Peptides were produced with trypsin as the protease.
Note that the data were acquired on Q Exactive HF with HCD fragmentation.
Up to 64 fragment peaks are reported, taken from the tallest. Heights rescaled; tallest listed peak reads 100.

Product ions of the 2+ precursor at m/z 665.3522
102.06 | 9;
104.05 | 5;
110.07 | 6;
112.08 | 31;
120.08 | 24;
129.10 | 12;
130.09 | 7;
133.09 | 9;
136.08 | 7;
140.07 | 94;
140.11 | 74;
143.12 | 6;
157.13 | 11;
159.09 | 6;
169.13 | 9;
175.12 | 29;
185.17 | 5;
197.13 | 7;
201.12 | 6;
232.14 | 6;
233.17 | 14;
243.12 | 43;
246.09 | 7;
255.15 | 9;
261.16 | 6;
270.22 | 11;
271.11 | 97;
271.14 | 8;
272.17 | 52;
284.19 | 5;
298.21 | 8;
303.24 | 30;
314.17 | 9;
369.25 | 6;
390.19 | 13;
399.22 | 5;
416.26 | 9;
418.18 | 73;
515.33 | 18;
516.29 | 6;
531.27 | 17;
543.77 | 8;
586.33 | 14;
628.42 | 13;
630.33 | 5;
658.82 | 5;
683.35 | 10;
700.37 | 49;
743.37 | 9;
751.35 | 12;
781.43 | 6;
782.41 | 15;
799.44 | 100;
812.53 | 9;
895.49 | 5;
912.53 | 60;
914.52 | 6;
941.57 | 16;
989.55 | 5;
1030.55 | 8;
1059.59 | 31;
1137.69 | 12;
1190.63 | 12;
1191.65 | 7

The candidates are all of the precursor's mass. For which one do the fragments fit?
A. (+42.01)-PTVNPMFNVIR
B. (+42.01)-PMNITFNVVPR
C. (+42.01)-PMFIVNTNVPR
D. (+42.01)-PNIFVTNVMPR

C fits best. b and y ions matched in the spectrum: 3 for A, 6 for B, 13 for C and 4 for D.

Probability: 0.99
Fragment matches:
m/z 175.12: y(1)
m/z 272.17: y(2)
m/z 586.33: y(5)
m/z 700.37: y(6)
m/z 799.44: y(7)
m/z 912.53: y(8)
m/z 1059.59: y(9)
m/z 1190.63: y(10)
m/z 140.07: b(1)
m/z 271.11: b(2)
m/z 418.18: b(3)
m/z 531.27: b(4)
m/z 630.33: b(5)
m/z 255.15: y(2)-NH3
m/z 683.35: y(6)-NH3
m/z 781.43: y(7)-H2O
m/z 782.41: y(7)-NH3
m/z 895.49: y(8)-NH3
m/z 112.08: a(1)
m/z 243.12: a(2)
m/z 390.19: a(3)
m/z 169.13: VP-CO internal
m/z 197.13: VP internal
m/z 233.17: FI-CO internal
m/z 261.16: FI internal
m/z 104.05: M immonium
m/z 120.08: F immonium